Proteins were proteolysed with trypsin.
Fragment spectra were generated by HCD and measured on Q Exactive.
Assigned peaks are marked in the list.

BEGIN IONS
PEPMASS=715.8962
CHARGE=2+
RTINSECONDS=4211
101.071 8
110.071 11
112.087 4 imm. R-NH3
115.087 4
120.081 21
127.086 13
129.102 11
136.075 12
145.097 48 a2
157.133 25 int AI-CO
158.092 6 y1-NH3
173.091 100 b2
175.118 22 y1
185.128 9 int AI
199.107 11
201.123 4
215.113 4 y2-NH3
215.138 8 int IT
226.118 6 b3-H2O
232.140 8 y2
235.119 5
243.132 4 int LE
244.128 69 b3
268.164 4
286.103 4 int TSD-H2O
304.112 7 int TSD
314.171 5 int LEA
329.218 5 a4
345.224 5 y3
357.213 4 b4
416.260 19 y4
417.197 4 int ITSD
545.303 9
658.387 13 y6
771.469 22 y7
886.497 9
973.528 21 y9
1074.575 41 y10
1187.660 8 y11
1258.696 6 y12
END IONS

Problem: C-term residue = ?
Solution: Residue: arginine (R).

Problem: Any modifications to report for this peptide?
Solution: No, none to report.

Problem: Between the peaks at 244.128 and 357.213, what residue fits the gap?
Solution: The residue matching the gap of 113.085 is leucine or isoleucine (L/I), residue mass 113.084.

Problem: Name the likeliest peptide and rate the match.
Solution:
#1 TAAITSDILEALGR: very high, 99%